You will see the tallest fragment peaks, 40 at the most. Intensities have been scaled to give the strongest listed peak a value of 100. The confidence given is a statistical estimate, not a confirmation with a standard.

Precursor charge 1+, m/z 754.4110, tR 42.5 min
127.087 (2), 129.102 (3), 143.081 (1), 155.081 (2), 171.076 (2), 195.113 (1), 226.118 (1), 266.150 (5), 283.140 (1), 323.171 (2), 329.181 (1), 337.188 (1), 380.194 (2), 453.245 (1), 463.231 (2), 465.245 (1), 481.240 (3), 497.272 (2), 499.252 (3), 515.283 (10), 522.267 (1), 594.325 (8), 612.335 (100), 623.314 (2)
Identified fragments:
515.283: y(6)
612.335: y(7) +P
143.081: b(2) +AA
337.188: b(4) +PP
465.245: b(6) +AG
522.267: b(7) +G
623.314: b(8) +T
329.181: y(4)-H2O
497.272: y(6)-H2O
594.325: y(7)-H2O
195.113: internal-PP
226.118: internal-PAG
266.150: internal-APP
283.140: internal-PAGG
323.171: internal-PPAG
380.194: internal-PPAGG
481.240: internal-PPAGGT
Matches:
1. AAPPAGGTL (99%)
Modifications: none
Cleavages seen: 6 of 8
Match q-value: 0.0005
Species: Homo sapiens
Measured neutral mass: 753.404 Da

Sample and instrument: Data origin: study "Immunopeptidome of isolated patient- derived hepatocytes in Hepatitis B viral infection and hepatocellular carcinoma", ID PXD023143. The specimen is from Homo sapiens. Sample details: extract: HLA-I bound peptides (immunoprecipitation). No protease digestion was performed before the peptides were measured. The instrument in this experiment was Orbitrap Fusion Lumos; ions were fragmented by HCD.